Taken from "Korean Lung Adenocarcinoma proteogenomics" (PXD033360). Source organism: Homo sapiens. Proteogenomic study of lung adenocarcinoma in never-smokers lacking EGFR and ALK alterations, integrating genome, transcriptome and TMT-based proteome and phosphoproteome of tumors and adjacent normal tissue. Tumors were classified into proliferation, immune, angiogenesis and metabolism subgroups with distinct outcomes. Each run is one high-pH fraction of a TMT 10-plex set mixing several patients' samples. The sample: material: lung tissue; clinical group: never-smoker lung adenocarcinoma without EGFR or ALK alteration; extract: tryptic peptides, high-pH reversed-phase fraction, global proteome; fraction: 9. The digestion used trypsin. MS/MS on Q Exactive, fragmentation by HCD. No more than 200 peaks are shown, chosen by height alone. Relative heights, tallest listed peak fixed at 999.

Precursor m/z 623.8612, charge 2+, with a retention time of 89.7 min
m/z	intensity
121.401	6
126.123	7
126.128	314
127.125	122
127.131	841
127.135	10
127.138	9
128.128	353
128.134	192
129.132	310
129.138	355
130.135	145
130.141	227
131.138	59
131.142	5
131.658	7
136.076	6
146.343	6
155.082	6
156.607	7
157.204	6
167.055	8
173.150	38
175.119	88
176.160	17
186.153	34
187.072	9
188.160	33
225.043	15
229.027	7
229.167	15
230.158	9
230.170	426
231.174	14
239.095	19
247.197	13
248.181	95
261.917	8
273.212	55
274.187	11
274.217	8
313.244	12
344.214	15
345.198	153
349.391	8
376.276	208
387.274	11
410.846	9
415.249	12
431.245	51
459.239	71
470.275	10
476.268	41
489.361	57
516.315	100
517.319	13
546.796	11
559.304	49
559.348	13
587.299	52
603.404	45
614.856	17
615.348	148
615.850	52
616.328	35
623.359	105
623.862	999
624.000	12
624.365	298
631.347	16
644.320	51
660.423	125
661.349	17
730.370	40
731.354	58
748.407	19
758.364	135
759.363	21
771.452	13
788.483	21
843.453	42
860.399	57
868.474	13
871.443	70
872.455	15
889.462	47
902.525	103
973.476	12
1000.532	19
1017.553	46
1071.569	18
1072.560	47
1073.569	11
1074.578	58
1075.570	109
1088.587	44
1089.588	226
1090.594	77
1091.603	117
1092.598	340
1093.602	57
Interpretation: (tmt)-DNQGNLK(tmt)
Conf.: 0.99
Other possibilities: none
Mods: a TMT 6/10/11-plex tag on the N-terminus and a TMT 6/10/11-plex tag on K7; Molecular formula: C47[13C]8H93N13[15N]2O17; Monoisotopic mass: 1245.7083 Da; Precursor mass error: -0.4 ppm; Share of listed intensity explained: 73%; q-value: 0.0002; Source protein: 17S U2 SnRNP complex component HTATSF1 (HTATSF1, O43719); Precursor neutral mass: 1245.708 Da; Stretches of unproven order: none
Identified fragments: y1 = 376.276; y2 = 489.361; y3 = 603.404; y4 = 660.423; y5 = 788.483; y6 = 902.525; b1 = 345.198; b2 = 459.239; b3 = 587.299; b4 = 644.320; b5 = 758.364; b6 = 871.443; y5-NH3 = 771.452; a2 = 431.245; a3 = 559.304; a4 = 616.328; a5 = 730.370; a6 = 843.453; parent-H2O++ = 614.856; parent-NH3++ = 615.348; parent++ = 623.862; tag ion = 230.170; tag reporter = 126.123; tag reporter = 126.128; tag reporter = 127.125; tag reporter = 127.131; tag reporter = 127.135; tag reporter = 127.138; tag reporter = 128.128; tag reporter = 128.134; tag reporter = 129.132; tag reporter = 129.138; tag reporter = 130.135; tag reporter = 130.141; tag reporter = 131.138; tag reporter = 131.142; tag ion iso1 = 231.174; parent-NH3++ iso1 = 615.850; parent++ iso1 = 624.365; b5 iso1 = 759.363